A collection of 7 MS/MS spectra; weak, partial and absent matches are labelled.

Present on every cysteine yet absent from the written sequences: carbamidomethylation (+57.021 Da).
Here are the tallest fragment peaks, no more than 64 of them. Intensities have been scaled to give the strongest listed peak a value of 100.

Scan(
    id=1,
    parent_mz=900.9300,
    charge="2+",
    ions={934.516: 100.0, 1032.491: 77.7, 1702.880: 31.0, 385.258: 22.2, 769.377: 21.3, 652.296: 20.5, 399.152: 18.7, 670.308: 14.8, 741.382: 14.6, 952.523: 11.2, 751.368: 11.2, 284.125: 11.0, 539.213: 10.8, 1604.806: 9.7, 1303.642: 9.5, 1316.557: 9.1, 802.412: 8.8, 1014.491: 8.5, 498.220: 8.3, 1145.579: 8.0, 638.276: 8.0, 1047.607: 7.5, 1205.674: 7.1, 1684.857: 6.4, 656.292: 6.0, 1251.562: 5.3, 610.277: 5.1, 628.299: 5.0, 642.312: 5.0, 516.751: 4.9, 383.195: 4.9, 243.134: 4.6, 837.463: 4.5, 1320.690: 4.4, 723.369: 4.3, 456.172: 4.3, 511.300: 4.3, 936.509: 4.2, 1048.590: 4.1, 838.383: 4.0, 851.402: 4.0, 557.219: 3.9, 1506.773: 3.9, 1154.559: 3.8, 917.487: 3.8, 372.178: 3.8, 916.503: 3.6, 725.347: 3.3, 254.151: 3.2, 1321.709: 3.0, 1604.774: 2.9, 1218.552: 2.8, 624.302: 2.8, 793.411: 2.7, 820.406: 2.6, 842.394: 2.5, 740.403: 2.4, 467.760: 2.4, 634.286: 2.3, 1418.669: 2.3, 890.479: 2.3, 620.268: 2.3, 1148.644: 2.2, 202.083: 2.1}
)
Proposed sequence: VPGEDGTLPPTQGS[+79.9663]PLR
Estimated confidence: 98%
Not ruled out: n/a
Explained peaks:
y3	385.26
y7	838.38
y9	1032.49
y9++	516.75
y10	1145.58
y12	1303.64
y13	1418.67
y16++	851.40
b3	254.15
b4	383.20
b5	498.22
b7	656.29
b8	769.38
y5-H3PO4	511.30
y7-H3PO4	740.40
y8-H3PO4	837.46
y9-H3PO4	934.52
y9-H2O	1014.49
y9-H3PO4++	467.76
y10-H3PO4	1047.61
y11-H3PO4	1148.64
y12-H3PO4	1205.67
y13-H3PO4	1320.69
y15-H3PO4	1506.77
y16-H3PO4++	802.41
y16-H2O++	842.39
b7-H2O	638.28
b8-H2O	751.37
a7	628.30
a8	741.38
internal PGE	284.13
internal PGED	399.15
internal PGEDG	456.17
internal PGEDGT	557.22

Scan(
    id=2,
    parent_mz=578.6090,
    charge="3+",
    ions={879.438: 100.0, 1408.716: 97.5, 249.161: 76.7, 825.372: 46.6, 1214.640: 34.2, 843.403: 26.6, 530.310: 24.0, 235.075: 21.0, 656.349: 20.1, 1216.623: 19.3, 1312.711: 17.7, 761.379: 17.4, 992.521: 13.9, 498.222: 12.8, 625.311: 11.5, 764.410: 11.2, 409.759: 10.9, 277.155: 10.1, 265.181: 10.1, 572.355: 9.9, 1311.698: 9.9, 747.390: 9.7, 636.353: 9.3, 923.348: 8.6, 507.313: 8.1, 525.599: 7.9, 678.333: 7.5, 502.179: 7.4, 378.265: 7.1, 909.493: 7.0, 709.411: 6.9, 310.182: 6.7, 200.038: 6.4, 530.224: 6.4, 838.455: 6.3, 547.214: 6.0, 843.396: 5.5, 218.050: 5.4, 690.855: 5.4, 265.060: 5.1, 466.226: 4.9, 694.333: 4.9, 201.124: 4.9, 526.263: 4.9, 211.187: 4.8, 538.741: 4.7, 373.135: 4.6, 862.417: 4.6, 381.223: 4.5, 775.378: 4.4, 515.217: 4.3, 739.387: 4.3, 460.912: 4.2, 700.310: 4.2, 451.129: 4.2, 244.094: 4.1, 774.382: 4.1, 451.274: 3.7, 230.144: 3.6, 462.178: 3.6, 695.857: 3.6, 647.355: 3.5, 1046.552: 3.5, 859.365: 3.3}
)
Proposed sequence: ASPS[+79.9663]PPAHAEHGGVLAR
Estimated confidence: 85%
Not ruled out: n/a
Explained peaks:
y6	572.36
y7	709.41
y8	838.46
y9	909.49
y10	1046.55
y12	1214.64
y13	1311.70
y13++	656.35
y14-H3PO4++	690.86
y15-H3PO4++	739.39
b15-H3PO4++	695.86

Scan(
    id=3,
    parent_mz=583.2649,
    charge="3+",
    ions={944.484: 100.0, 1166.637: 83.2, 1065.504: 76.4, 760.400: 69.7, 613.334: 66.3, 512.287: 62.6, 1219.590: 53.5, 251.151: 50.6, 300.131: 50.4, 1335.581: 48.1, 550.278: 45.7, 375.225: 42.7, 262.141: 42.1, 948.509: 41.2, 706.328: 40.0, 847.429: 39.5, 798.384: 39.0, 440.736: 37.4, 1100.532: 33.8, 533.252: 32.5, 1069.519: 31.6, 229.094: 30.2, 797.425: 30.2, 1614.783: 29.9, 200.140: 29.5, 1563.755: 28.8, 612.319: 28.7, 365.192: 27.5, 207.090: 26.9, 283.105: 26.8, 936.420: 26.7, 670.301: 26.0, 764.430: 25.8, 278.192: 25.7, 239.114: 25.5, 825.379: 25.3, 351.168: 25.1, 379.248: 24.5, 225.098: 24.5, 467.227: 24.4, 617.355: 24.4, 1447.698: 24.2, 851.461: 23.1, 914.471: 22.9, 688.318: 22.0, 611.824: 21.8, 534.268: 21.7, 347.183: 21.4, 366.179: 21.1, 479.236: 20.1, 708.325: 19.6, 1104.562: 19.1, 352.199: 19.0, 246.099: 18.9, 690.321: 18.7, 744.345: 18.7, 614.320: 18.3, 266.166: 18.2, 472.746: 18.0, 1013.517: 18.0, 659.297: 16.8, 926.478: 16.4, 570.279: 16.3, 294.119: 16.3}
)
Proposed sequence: ANNIHSS[+79.9663]PSFTHLDK
Estimated confidence: 80%
Not ruled out: ANNIHS[+79.9663]SPSFTHLDK, 15%
Explained peaks for the leading candidate:
y2	262.14
y3	375.23
y4	512.29
y5	613.33
y6	760.40
y7	847.43
y8	944.48
y8++	472.75
y11	1335.58
b3	300.13
b5	550.28
y8-H2O	926.48
y9-H3PO4	1013.52
y10-H3PO4	1100.53
y11-H2O++	659.30
b3-NH3	283.11
b5-NH3	533.25
b7-H3PO4	706.33
internal THL	352.20
internal NIH	365.19
internal HLD	366.18
internal THLD	467.23
internal NNIH	479.24

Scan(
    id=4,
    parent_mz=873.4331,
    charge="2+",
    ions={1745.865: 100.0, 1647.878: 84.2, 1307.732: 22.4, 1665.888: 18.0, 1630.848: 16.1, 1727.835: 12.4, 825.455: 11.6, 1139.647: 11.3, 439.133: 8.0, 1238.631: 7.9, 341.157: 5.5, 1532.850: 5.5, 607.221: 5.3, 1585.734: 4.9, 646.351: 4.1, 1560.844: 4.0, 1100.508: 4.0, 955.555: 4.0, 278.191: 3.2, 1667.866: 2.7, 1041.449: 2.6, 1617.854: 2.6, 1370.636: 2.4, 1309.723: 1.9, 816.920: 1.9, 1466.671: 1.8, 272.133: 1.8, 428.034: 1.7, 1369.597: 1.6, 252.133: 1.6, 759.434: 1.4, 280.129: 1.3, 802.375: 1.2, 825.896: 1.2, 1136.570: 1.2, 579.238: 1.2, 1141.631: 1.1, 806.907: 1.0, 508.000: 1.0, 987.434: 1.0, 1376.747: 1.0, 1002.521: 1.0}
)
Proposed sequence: DRS[+79.9663]PAPSPVLPSSSLR
Estimated confidence: 90%
Not ruled out: n/a
Explained peaks:
y6	646.35
y7	759.43
y9	955.56
y11	1139.65
y13	1307.73
y15	1630.85
b2	272.13
b3	439.13
b5	607.22
b9	987.43
b10	1100.51
y14-H3PO4	1376.75
y15-H3PO4	1532.85
y15-H2O++	806.91
b3-H3PO4	341.16
b10-H3PO4	1002.52
p	1745.87

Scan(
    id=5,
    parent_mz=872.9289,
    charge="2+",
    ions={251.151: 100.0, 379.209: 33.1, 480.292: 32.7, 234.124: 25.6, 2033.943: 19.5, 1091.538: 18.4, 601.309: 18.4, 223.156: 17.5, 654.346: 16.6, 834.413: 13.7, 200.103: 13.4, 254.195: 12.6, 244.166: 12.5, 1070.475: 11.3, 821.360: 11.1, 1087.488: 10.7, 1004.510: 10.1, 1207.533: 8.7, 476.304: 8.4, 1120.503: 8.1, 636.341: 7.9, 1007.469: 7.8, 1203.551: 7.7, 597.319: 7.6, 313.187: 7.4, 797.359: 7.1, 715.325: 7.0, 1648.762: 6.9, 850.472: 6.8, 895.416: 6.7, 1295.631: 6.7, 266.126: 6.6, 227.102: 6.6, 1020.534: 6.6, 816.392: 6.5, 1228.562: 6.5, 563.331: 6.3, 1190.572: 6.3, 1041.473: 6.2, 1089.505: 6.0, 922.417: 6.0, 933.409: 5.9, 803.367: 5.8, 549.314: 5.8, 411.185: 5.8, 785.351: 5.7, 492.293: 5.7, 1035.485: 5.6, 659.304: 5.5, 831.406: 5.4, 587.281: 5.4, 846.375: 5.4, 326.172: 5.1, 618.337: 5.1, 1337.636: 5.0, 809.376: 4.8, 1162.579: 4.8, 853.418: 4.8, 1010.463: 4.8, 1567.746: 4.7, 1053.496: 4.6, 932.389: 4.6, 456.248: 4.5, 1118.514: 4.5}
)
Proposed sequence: AQLSVQTS[+79.9663]PVPTPDPK
Estimated confidence: 70%
Not ruled out: AQLSVQT[+79.9663]SPVPTPDPK, 15%
Explained peaks for the leading candidate:
y2	244.17
y4	456.25
y6	654.35
y8	850.47
y10	1118.51
b2	200.10
b3	313.19
y6-H2O	636.34
y10-H3PO4	1020.53
y11-H2O	1228.56

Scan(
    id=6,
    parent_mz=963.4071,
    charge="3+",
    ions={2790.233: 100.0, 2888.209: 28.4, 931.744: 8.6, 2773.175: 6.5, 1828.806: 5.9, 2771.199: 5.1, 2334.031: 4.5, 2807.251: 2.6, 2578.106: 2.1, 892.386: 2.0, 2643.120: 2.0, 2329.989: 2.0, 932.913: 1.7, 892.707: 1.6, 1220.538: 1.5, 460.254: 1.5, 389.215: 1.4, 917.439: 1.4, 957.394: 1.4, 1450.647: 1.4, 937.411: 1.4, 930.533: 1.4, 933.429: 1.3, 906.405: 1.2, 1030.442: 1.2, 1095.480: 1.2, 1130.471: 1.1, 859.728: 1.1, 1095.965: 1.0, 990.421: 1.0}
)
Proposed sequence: LVEDERS[+79.9663]DREETESSEGEEAAAGGGAK
Estimated confidence: 90%
Not ruled out: n/a
Explained peaks:
y5	389.22
y6	460.25
y11	917.44
y14	1220.54
y16	1450.65
y19++	932.91
y20++	990.42
y23-H3PO4	2334.03
y25-H3PO4	2578.11
b16-H3PO4++	937.41
b18-H3PO4++	1030.44
b20-H3PO4++	1130.47
p-H2O+++	957.39
p	2888.21

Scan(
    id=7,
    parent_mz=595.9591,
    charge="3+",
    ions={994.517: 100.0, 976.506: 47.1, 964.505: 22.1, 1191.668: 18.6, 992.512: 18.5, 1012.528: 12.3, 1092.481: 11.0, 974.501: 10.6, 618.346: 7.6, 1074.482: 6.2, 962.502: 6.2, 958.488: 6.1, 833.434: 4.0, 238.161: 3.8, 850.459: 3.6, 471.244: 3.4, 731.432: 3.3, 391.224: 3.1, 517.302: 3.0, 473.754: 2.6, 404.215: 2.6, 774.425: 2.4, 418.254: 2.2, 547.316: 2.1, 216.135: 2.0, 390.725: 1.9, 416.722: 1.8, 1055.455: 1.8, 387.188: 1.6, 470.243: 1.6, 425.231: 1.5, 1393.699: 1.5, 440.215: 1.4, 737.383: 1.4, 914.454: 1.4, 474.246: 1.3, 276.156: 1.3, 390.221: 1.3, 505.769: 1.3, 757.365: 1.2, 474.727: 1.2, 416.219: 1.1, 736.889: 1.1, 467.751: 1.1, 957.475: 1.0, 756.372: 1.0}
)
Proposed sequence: SKSVKEDS[+79.9663]NLTLQEK
Estimated confidence: 45%
Not ruled out: SKS[+79.9663]VKEDSNLTLQEK, 40%
Explained peaks for the leading candidate:
y2	276.16
y3	404.22
y4	517.30
y5	618.35
y6	731.43
b2	216.14
y3-NH3	387.19
y13-H3PO4++	736.89
b9-H3PO4	957.48

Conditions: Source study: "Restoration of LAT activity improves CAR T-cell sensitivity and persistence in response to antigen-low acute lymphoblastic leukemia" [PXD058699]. Species sampled: Homo sapiens. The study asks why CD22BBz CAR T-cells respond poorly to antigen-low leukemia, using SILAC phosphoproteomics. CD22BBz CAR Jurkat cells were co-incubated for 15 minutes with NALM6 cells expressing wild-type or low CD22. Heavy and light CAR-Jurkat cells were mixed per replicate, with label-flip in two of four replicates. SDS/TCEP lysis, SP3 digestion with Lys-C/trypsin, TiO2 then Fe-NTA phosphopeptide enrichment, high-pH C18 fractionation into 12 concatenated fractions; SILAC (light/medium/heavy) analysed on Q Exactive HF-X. Enzyme: trypsin. The instrument used was Q Exactive HF-X. Fragments with a clear isotope pattern were recalculated as singly charged ions.